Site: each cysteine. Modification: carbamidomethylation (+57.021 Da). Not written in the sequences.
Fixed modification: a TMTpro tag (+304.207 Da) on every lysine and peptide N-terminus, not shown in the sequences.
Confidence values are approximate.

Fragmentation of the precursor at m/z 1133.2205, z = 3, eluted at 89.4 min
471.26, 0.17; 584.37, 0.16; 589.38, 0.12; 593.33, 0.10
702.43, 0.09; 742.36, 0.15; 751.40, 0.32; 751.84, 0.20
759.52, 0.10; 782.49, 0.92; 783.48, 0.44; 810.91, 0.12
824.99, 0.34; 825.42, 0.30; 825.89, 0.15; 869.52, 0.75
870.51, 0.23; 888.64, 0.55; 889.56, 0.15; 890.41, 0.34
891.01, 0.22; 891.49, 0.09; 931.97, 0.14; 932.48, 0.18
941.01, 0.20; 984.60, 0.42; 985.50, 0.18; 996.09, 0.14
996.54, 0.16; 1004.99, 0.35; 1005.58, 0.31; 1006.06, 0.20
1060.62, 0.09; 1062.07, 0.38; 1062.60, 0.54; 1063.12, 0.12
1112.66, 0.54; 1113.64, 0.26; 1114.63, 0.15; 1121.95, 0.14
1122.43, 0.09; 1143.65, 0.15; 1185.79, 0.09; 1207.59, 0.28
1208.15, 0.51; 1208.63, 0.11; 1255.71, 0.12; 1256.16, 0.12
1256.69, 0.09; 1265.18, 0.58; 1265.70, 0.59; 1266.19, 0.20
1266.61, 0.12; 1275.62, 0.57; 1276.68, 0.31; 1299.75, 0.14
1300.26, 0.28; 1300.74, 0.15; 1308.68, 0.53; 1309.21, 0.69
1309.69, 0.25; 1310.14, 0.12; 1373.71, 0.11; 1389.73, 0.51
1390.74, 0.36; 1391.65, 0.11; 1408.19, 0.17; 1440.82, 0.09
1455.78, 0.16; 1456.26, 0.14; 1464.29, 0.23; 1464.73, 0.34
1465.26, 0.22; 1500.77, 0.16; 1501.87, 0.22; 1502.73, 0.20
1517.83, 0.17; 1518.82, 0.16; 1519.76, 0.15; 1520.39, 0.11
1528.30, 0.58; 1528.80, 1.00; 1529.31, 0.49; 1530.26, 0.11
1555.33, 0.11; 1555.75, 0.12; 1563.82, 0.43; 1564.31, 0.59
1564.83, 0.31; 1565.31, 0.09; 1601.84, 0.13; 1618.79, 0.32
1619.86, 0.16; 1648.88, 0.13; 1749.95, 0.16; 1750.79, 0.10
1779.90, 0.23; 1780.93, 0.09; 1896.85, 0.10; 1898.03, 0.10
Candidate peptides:
- FHLGEPEASTQFMTQNYQDSPTLQAPR [confident]
Mods: only the fixed ones
Error: +0.8 ppm
Organism: Macaca mulatta
Measured neutral mass: 3396.640 Da
Annotated peaks:
ion	m/z
y4	471.26
y5	584.37
b2	589.38
b8++	593.33
b3	702.43
b11++	751.40
b4 or y13++	759.52
y7	782.49
y7 isotope	783.48
b12++	824.99
y8	869.52
b5	888.64
b5 isotope	889.56
b13++	890.41
b14-H2O++	931.97
b14++	941.01
y9	984.60
b15-H2O++	996.09
b15++	1004.99
b16++	1062.07
y10	1112.66
y10 isotope	1113.64
b17++	1143.65
b8	1185.79
y22++	1255.71
b19++	1265.18
y11	1275.62
y11 isotope	1276.68
b20-H2O++	1299.75
b20++	1308.68
b10	1373.71
y12	1389.73
y12 isotope	1390.74
b23++	1464.29
y13-NH3	1500.77
b11	1501.87
b11 isotope	1502.73
y13	1517.83
y13 isotope	1518.82
b24++	1528.30
b25++	1563.82
y14-NH3	1601.84
y14	1618.79
y14 isotope	1619.86
b12	1648.88
y15	1749.95
y15 isotope	1750.79
b13	1779.90
b13 isotope	1780.93
y16	1896.85
y16 isotope	1898.03

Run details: The origin of the sample is Macaca mulatta. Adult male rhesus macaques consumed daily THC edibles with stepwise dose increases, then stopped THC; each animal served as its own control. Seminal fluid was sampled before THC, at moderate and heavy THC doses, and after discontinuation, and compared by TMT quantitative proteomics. Experimental condition: run type: fraction series; material: seminal fluid; mixed conditions: pre-THC, moderate THC, heavy THC and post-discontinuation samples plus pooled reference. Digestion: trypsin. Note that the instrument was Orbitrap Fusion. Fragments were measured at unit resolution, so match them within 0.5 m/z.